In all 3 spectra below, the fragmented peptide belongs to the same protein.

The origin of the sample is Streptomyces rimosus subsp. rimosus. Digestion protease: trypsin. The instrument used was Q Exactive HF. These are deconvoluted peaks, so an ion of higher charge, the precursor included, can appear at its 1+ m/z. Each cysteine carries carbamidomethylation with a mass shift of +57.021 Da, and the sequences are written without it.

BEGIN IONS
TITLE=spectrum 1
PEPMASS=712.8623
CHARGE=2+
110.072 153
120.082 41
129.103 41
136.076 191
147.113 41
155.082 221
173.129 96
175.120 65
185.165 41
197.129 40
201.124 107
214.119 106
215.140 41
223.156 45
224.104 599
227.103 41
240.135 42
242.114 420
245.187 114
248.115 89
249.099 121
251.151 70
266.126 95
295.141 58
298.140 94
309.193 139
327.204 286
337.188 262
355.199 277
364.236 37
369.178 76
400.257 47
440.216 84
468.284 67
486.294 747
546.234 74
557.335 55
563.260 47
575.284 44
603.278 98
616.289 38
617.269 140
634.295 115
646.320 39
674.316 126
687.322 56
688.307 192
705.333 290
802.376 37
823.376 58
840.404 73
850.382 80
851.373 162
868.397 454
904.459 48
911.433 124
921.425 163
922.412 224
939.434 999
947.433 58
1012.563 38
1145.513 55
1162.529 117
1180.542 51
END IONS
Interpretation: QHPEAAAYAPGSIL
Reliability: very high, 99%
Assignments: 110.072 [Imm-H], 136.076 [Imm-Y], 155.082 [internal-PG], 173.129 [internal-SI-CO], 201.124 [internal-SI], 214.119 [internal-AAA], 224.104 [internal-PGS-H2O], 227.103 [internal-PE], 242.114 [internal-PGS], 245.187 [y2], 248.115 [b2-H2O], 249.099 [b2-NH3], 266.126 [b2], 298.140 [internal-PEA], 355.199 [internal-PGSI], 369.178 [internal-PEAA], 440.216 [internal-PEAAA], 468.284 [y5-H2O], 486.294 [y5], 546.234 [b5-NH3], 557.335 [y6], 563.260 [b5], 603.278 [internal-PEAAAY], 616.289 [b6-H2O], 617.269 [b6-NH3], 634.295 [b6], 687.322 [b7-H2O], 688.307 [b7-NH3], 705.333 [b7], 840.404 [a8], 850.382 [b8-H2O], 851.373 [b8-NH3], 868.397 [b8], 921.425 [b9-H2O], 922.412 [b9-NH3], 939.434 [b9], 1162.529 [b12-H2O], 1180.542 [b12]

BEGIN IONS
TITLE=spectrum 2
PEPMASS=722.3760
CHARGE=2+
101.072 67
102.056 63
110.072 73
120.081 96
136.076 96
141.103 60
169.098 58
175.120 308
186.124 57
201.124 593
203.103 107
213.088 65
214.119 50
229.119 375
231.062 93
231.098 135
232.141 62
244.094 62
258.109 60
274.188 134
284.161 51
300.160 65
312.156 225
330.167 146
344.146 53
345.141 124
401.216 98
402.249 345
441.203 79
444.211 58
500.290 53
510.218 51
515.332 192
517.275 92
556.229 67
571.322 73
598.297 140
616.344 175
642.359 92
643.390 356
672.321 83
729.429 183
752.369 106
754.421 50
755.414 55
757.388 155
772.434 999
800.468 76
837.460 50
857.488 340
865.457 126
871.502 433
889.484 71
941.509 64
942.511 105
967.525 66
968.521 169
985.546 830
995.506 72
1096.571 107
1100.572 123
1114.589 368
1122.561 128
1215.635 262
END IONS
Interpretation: DLTENVEQLQVR
Reliability: very high, 99%
Assignments: 101.072 [Imm-Q], 102.056 [Imm-E], 175.120 [y1], 186.124 [internal-NV-CO], 201.124 [a2], 203.103 [internal-TE-CO], 213.088 [internal-TE-H2O], 214.119 [internal-NV], 229.119 [b2], 231.098 [internal-TE], 244.094 [internal-EN], 258.109 [internal-EQ], 274.188 [y2], 312.156 [b3-H2O], 330.167 [b3], 345.141 [internal-TEN], 402.249 [y3], 441.203 [b4-H2O], 444.211 [internal-TENV], 515.332 [y4], 556.229 [b5-NH3], 643.390 [y5], 672.321 [b6], 754.421 [y6-H2O], 755.414 [y6-NH3], 772.434 [y6], 871.502 [y7], 968.521 [y8-NH3], 985.546 [y8], 1096.571 [y9-H2O], 1114.589 [y9], 1215.635 [y10]

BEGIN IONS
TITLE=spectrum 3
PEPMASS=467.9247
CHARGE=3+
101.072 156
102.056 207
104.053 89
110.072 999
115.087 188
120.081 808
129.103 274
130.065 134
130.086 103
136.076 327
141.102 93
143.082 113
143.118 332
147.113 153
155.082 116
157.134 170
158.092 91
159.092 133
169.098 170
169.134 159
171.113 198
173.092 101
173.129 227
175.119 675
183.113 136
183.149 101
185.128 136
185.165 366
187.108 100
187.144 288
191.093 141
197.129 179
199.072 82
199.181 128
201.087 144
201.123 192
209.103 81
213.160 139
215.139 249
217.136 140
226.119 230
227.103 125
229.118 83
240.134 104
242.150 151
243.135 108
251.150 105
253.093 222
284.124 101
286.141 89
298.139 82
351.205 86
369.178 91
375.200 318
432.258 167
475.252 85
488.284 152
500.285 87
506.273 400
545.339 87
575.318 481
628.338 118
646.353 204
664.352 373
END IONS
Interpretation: VLESVDLASIAER
Reliability: very high, 99%
Assignments: 102.056 [Imm-E], 158.092 [y1-NH3], 175.119 [y1], 185.165 [a2], 213.160 [b2], 375.200 [y3], 488.284 [y4], 575.318 [y5], 628.338 [y6-H2O], 646.353 [y6]

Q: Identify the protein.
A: Adenylosuccinate lyase (purB, A0ABY3ZEC3).

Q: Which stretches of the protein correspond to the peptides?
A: VLESVDLASIAER (62-74), DLTENVEQLQVR (106-117), QHPEAAAYAPGSIL (464-477).

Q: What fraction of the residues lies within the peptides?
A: They account for 39 of the protein's 477 residues (8%).